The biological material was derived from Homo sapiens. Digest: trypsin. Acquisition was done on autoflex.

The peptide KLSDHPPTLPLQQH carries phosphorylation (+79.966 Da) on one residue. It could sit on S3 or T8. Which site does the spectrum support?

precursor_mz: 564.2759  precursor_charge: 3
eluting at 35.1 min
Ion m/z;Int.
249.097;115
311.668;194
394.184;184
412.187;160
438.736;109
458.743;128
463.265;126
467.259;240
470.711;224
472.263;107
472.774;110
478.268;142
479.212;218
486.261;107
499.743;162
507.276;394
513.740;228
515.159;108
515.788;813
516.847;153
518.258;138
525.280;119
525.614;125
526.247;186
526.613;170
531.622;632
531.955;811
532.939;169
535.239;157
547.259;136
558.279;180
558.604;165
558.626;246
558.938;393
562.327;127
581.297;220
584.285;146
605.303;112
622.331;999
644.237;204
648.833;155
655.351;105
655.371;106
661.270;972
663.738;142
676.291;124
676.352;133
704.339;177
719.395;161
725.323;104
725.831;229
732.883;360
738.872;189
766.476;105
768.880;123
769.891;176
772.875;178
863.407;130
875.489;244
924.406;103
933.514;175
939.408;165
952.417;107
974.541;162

The modified residue is S3: KLS(ph)DHPPTLPLQQH. Agreement with y8++ at 467.259, y9++ at 515.788 and b5 at 661.270 is found for S3 but not for T8.

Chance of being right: 0.99
Fragment ions: {"412.187": "y3", "525.280": "y4", "622.331": "y5", "311.668": "y5++", "933.514": "y8", "467.259": "y8++", "515.788": "y9++", "725.323": "y12++", "661.270": "b5", "394.184": "y3-H2O", "605.303": "y5-NH3", "458.743": "y8-NH3++", "507.276": "y9-NH3++", "732.883": "y13-H3PO4++", "772.875": "y13-H2O++", "644.237": "b5-NH3", "939.408": "b8-NH3", "526.247": "b9-H2O++", "655.371": "b12-H3PO4++", "719.395": "b13-H3PO4++", "531.622": "p-H3PO4+++", "558.279": "p-H2O+++", "558.604": "p-NH3+++", "531.955": "p-H3PO4+++ 13C"}